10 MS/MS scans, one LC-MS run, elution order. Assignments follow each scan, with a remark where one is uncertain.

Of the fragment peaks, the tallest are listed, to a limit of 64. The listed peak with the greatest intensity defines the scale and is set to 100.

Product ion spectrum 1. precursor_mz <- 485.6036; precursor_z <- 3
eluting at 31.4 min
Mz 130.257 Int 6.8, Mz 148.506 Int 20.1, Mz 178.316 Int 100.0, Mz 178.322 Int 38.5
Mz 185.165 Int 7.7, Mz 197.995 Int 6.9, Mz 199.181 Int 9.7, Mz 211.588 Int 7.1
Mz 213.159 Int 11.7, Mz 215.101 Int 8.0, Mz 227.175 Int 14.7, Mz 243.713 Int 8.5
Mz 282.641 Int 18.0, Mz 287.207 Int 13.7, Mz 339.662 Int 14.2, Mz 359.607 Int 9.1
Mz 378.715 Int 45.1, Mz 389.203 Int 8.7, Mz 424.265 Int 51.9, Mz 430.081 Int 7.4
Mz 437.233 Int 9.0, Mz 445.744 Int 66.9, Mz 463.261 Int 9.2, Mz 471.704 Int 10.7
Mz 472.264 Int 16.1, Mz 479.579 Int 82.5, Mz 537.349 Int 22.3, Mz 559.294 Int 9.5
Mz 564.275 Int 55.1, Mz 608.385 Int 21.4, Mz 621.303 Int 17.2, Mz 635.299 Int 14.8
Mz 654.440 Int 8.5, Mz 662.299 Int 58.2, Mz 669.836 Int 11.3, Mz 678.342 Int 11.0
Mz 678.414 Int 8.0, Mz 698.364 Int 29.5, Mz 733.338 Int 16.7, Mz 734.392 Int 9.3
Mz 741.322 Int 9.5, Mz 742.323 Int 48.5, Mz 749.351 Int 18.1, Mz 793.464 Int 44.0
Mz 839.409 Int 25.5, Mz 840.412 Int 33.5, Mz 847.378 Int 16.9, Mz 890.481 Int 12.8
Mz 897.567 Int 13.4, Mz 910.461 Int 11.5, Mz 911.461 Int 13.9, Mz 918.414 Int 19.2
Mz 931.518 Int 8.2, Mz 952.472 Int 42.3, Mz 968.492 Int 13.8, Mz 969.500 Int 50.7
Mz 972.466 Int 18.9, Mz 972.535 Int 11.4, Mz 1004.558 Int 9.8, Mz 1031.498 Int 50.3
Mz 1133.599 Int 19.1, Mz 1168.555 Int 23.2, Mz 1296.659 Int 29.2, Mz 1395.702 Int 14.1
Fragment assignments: none
Best match: not identified

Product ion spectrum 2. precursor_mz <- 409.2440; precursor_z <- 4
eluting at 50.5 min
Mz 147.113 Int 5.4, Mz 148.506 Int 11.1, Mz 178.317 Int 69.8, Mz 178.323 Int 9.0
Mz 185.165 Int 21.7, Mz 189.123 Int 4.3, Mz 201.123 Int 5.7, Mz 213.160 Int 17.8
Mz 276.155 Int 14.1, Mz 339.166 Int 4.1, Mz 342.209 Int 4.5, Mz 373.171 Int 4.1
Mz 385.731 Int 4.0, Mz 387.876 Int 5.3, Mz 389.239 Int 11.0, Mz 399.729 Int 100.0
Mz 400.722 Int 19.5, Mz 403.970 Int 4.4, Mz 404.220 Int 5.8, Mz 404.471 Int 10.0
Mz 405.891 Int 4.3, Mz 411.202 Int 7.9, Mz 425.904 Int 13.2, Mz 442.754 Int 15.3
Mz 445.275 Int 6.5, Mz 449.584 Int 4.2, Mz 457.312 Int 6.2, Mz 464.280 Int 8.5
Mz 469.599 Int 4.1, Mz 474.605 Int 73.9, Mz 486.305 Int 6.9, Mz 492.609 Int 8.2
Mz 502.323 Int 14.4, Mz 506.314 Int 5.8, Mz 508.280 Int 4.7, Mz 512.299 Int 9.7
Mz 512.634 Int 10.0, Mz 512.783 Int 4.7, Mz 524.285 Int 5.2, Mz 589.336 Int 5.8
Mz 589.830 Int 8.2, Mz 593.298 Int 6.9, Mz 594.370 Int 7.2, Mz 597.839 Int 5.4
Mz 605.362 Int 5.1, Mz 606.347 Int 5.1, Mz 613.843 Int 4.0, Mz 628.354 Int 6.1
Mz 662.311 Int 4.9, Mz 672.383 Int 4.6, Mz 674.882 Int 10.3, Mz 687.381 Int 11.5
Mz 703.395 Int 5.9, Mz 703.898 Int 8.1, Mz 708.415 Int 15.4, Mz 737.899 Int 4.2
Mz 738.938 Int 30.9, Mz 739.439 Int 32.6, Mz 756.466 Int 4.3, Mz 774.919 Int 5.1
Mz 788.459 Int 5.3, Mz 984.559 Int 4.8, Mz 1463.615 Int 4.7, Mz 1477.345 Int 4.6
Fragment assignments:
185.17	a2
213.16	b2
457.31	c5
464.28	z8(2+)
474.61	y13(3+)
512.30	y14(3+)
512.63	y14(3+)+i
589.83	z10(2+)
594.37	c6
597.84	y10(2+)
605.36	c11(2+)
674.88	z12(2+)
703.40	z13(2+)
703.90	z13(2+)+i
708.42	c7
738.94	c14(2+)
739.44	c14(2+)+i
984.56	c9
Best match: VLGAVHNLYKPLPGR (confident)
Mods: none
Matched intensity: 37%
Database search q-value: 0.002
Order not fixed by the main ion series: A4-V5, L8-Y9, K10-P11, L12-G14

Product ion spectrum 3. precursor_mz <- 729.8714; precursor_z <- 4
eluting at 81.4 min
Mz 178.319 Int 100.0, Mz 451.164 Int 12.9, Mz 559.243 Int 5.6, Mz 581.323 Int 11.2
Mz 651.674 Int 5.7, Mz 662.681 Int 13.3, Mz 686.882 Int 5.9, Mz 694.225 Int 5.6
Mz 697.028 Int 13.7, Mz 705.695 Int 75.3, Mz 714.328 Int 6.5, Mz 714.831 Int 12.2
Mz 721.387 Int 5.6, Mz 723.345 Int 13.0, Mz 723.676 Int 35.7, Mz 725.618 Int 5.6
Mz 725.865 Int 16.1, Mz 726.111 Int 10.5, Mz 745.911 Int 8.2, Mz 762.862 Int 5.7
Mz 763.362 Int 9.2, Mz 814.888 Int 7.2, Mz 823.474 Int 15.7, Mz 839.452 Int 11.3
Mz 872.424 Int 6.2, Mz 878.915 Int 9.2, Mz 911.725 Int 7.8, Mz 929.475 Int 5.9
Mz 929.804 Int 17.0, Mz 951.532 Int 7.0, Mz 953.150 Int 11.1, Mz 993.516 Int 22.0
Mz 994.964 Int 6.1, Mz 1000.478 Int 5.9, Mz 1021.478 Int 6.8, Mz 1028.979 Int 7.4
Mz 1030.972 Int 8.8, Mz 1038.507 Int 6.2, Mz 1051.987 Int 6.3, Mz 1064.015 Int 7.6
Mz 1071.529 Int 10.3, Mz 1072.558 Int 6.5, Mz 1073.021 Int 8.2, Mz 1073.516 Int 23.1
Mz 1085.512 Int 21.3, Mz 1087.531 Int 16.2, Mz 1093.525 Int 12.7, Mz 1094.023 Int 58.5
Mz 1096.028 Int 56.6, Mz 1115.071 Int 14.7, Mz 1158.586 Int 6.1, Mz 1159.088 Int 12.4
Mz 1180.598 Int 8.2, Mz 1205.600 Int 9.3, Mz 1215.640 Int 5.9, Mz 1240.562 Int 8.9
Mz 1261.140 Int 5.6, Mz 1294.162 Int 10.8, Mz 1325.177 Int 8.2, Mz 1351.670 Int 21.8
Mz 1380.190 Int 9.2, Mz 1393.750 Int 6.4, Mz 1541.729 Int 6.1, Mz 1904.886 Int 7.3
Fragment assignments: none
Best match: unknown

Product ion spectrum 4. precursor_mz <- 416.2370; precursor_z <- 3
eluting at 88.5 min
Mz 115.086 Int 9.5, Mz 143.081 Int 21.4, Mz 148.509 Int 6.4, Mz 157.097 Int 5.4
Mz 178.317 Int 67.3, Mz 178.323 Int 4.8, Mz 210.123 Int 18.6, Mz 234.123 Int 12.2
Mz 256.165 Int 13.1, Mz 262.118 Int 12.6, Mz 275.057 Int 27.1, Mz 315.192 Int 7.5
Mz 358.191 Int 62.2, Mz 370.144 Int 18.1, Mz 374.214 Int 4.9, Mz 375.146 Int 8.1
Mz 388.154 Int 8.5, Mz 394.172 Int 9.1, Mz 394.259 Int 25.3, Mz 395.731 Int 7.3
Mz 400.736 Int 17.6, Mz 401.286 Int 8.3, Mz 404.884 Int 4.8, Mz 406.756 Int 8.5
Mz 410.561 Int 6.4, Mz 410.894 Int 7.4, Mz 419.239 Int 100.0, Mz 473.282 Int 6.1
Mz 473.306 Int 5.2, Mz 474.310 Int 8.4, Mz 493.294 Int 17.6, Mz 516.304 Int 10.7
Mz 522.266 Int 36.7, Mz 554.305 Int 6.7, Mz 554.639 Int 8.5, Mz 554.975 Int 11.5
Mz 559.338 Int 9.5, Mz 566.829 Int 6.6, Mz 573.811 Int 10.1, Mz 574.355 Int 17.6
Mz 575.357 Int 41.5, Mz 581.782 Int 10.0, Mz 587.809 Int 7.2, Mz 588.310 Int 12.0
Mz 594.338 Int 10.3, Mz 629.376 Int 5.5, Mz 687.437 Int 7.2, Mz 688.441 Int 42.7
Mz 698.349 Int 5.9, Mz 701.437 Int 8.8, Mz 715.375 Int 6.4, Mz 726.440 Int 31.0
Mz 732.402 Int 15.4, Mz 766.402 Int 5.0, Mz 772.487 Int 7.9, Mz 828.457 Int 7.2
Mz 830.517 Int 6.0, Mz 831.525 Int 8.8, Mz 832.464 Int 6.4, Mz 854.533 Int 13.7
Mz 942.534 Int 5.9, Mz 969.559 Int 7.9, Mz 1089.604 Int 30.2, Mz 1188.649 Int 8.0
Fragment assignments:
210.12	y3(2+)
234.12	a2
262.12	b2
315.19	y5(2+)
358.19	b6(2+)
394.17	c3
410.56	precursor-NH3(3+)
410.89	precursor-NH3(3+)+i
419.24	y3
493.29	y8(2+)
516.30	z4
522.27	c4
566.83	y9(2+)
629.38	y5
698.35	b6-NH3
715.38	b6
726.44	z6
732.40	c6
828.46	b7
854.53	z7
942.53	c8
969.56	z8
1089.60	c9
Best match: NFDKLPIPFR (confident)
Mods: none
Matched intensity: 45%
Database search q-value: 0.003
Order not fixed by the main ion series: none

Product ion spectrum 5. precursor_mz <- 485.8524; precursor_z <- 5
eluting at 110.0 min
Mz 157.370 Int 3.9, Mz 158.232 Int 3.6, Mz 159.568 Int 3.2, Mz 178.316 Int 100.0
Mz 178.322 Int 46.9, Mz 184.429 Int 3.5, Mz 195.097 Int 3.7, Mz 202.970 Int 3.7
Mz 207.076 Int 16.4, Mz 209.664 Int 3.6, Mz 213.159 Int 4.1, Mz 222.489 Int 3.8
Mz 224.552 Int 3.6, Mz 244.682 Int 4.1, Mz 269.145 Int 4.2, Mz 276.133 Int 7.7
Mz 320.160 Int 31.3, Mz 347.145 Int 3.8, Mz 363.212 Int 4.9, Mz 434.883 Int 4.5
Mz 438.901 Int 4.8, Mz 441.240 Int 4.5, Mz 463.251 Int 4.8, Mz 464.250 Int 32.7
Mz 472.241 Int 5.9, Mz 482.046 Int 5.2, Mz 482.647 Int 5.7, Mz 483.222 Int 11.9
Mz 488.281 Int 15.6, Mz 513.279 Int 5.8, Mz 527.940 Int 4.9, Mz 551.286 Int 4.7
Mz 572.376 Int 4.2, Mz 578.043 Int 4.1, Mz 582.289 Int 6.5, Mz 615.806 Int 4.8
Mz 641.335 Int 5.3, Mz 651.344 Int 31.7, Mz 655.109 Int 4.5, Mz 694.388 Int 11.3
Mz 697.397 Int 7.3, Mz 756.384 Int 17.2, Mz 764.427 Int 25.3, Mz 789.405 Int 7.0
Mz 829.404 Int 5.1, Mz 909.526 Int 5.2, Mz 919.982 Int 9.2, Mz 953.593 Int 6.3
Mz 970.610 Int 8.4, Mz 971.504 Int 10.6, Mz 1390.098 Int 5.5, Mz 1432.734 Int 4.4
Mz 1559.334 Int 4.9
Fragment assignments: none
Best match: no peptide assigned

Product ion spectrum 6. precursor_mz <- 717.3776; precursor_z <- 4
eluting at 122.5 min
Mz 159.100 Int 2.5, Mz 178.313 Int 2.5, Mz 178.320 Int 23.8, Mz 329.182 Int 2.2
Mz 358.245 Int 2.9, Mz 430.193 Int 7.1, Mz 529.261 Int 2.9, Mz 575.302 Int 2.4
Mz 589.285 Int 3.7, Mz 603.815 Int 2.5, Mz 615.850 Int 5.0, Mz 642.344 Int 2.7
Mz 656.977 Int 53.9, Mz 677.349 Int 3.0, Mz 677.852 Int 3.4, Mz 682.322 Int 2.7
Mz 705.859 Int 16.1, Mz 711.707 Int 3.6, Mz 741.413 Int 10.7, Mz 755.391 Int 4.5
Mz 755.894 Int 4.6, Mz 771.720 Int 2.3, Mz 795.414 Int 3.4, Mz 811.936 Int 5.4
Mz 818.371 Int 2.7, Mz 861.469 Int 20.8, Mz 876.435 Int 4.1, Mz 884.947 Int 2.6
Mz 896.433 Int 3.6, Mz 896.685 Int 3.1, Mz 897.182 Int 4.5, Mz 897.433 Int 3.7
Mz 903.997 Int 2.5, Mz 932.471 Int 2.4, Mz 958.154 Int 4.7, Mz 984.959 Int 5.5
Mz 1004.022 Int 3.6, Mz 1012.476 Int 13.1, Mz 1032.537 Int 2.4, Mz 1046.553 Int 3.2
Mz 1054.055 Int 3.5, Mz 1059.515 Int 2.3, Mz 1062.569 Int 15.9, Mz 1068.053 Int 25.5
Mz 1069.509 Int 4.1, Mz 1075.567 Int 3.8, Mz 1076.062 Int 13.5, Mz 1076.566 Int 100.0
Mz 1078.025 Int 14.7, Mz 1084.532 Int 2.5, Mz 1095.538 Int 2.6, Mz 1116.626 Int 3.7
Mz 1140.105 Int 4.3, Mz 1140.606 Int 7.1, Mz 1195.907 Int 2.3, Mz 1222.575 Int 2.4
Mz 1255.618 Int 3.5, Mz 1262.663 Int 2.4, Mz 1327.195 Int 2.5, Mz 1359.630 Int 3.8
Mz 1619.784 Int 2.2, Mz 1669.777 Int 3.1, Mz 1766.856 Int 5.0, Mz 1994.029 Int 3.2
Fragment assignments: none
Best match: no confident match

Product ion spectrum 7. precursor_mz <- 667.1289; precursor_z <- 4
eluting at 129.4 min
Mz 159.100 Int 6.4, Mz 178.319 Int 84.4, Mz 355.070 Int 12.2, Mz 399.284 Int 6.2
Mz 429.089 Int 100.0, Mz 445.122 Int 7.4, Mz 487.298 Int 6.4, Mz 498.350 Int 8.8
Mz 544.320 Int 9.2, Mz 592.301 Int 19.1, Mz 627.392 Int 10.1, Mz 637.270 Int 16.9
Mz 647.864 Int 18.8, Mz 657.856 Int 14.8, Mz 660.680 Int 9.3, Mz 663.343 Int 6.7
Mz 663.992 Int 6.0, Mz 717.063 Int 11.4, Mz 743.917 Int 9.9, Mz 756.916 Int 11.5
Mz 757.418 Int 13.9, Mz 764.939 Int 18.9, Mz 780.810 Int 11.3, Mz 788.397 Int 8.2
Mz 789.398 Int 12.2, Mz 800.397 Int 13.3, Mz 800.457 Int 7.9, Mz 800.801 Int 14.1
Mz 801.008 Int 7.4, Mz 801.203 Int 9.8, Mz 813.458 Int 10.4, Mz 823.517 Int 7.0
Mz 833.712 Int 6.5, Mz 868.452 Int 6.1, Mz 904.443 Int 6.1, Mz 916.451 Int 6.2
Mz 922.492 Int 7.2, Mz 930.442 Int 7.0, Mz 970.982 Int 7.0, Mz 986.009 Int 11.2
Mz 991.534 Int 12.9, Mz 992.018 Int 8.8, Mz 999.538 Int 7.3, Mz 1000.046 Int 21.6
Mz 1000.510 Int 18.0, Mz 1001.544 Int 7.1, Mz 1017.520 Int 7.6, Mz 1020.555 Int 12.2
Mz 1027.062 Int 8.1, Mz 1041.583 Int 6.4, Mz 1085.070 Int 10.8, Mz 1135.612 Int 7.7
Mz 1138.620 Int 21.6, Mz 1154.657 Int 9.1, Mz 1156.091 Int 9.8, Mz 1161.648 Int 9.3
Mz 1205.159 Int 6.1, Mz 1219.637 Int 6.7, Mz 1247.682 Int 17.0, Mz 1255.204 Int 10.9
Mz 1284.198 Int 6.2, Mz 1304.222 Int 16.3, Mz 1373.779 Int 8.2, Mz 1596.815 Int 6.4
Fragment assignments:
159.10	z1
399.28	c3
498.35	c4
627.39	c5
647.86	c11(2+)
717.06	b19(3+)
756.92	c13(2+)
757.42	c13(2+)+i
764.94	z14(2+)
800.46	z8+H
813.46	c14(2+)
823.52	c7
922.49	z17(2+)
1020.56	z19(2+)
1027.06	c18(2+)
1041.58	z10
1085.07	z20(2+)
1138.62	c10
1154.66	z11
1161.65	c21(2+)
1205.16	c22(2+)
1373.78	z13+H
Best match: RKPVEVPDAERFALELANLGVSVR (confident)
Mods: none
Matched intensity: 28%
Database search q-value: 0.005
Order not fixed by the main ion series: R1-P3, V6-P7, D8-E10, F12-A13, E15-N18, G20-V21

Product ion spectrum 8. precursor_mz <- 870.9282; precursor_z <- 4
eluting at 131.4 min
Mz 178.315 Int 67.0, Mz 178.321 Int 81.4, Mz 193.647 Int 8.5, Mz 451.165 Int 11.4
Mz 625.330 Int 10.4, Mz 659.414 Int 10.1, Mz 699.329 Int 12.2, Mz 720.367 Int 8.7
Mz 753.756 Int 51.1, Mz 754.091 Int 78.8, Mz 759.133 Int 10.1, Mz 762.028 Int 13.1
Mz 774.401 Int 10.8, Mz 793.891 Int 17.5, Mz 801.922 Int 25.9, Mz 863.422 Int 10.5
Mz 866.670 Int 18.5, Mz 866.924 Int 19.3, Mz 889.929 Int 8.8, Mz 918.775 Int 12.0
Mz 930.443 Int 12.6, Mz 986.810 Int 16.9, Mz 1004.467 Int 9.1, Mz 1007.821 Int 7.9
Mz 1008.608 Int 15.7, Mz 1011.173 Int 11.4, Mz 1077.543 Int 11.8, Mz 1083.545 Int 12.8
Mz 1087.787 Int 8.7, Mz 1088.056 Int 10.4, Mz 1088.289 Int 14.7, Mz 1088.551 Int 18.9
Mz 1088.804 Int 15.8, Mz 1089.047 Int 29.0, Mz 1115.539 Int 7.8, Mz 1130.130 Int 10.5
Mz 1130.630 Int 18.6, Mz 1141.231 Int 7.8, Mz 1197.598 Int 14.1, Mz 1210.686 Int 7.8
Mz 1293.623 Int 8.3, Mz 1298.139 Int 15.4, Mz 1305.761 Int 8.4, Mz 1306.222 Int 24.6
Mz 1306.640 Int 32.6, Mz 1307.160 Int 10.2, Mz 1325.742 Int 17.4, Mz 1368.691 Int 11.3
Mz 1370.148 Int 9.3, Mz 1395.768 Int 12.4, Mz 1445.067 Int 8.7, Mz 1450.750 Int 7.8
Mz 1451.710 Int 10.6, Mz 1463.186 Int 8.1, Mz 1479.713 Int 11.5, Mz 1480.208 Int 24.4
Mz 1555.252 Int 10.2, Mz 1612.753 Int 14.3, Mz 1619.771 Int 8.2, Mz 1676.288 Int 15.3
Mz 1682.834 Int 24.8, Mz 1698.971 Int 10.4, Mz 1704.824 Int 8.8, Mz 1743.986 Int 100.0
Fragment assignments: none
Best match: not identified

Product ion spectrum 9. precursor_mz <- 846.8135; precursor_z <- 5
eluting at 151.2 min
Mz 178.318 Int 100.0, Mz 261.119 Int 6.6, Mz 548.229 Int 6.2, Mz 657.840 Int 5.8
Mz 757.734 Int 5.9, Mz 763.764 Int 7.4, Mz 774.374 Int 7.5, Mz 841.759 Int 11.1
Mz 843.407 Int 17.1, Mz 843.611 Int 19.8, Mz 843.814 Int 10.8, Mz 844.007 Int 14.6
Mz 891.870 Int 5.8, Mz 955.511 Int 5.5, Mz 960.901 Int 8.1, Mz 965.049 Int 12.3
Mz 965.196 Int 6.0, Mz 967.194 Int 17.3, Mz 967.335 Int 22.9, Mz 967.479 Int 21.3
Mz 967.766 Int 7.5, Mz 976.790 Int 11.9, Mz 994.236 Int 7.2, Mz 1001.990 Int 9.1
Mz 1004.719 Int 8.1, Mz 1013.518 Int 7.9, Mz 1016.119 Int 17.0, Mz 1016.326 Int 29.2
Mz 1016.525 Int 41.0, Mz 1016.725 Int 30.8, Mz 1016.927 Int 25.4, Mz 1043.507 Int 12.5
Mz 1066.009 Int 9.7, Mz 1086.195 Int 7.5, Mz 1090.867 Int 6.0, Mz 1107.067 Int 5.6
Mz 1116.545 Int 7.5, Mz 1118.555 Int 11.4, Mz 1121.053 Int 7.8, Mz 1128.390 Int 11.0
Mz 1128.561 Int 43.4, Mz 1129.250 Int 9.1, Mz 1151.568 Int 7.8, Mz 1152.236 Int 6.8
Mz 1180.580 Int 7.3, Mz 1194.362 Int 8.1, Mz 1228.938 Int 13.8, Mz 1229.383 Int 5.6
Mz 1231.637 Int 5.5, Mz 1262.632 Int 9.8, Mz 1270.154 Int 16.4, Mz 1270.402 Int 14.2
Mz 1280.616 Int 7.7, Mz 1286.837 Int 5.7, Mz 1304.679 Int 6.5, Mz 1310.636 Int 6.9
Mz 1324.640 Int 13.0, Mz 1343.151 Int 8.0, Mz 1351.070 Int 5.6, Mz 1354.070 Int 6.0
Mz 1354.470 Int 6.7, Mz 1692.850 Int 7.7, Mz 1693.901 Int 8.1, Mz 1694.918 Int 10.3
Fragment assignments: none
Best match: no peptide assigned

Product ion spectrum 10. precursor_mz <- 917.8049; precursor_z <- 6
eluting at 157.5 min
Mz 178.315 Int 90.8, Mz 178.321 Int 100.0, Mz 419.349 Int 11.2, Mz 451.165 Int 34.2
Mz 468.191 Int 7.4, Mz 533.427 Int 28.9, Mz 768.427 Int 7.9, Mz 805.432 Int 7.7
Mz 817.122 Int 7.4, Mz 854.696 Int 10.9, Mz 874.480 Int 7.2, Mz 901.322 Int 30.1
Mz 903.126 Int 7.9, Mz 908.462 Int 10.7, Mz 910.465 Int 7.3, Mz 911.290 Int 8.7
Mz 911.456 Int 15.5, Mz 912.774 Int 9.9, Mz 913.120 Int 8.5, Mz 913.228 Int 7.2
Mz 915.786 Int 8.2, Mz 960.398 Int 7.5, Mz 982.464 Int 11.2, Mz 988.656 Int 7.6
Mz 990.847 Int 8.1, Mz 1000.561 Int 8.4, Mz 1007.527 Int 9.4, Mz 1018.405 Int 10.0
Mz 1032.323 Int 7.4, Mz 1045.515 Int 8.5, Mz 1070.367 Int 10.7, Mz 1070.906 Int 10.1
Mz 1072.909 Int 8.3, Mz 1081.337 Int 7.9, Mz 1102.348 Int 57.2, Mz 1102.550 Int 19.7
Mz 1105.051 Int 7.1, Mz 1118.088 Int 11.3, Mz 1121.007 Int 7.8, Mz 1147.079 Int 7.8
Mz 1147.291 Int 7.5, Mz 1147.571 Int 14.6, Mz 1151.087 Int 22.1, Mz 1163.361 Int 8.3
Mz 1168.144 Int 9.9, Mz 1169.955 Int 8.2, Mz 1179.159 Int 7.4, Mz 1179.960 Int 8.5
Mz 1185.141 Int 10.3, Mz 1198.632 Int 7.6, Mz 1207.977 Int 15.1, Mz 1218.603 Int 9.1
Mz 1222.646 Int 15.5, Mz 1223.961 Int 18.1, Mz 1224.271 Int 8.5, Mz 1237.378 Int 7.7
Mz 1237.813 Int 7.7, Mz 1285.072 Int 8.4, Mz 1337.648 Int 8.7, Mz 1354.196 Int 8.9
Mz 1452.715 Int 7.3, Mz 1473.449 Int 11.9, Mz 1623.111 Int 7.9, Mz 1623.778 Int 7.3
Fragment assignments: none
Best match: none found

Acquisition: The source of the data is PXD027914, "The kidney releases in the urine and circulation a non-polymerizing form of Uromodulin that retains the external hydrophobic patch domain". Sample details: organism: Homo sapiens; method: Orbitrap Fusion Lumos, trypsin digest, EThcD. The peptides result from digestion with trypsin. The experiment used EThcD for fragmentation.